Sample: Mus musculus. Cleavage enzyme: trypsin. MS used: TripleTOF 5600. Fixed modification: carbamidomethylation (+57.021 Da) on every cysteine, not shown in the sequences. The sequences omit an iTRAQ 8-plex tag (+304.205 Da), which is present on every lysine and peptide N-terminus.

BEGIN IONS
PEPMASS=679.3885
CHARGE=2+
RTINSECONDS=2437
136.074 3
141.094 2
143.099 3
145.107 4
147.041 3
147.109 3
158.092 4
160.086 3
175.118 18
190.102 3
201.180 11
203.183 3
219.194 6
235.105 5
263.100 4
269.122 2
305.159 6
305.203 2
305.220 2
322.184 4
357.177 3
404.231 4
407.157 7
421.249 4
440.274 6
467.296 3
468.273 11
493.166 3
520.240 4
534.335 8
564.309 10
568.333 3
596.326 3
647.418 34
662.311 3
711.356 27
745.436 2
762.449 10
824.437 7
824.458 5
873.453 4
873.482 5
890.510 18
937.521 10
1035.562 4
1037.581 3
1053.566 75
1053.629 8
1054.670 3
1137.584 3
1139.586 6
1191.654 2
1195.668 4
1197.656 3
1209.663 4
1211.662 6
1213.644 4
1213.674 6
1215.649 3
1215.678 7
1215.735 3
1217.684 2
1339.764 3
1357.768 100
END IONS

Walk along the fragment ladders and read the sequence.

The precursor has m/z 679.3885 and charge 2+, which gives a neutral mass of 1356.762 Da.

y series, reading in from the C-terminus, initial value water plus a proton (19.018):
y1 175.118: +156.100 = R
y2 322.184: +147.066 = F
y3 421.249: +99.065 = V
y4 534.335: +113.086 = L/I
y5 647.418: +113.083 = L/I
y6 762.449: +115.031 = D
y7 890.510: +128.061 = Q
Subtract the last y ion from the whole peptide (MH+): 467.26 = Y with the terminal +304.21

Start at 1.007 (a proton) and follow the b series from the N-terminus:
b1 468.273: +467.266 = Y with the terminal +304.21
b2 596.326: +128.053 = Q
b3 711.356: +115.030 = D
b4 824.437: +113.081 = L/I
b5 937.521: +113.084 = L/I
What remains between the final b ion and the whole peptide (MH+, less water)? 402.24 = residues not identified by this step

The matched sequence, YQDILVFR, has a theoretical mass of 1356.771 Da. Note that the steps do not separate L from I.

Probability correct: 0.99
Peak labels: 136.074 is immonium Y | 158.092 is y1-NH3 | 175.118 is y1 | 305.159 is y2-NH3 | 322.184 is y2 | 404.231 is y3-NH3 | 421.249 is y3 | 440.274 is a1 | 468.273 is b1 | 534.335 is y4 | 568.333 is a2 | 596.326 is b2 | 647.418 is y5 | 711.356 is b3 | 762.449 is y6 | 824.437 is b4 | 873.482 is y7-NH3 | 890.510 is y7 | 937.521 is b5 | 1357.768 is p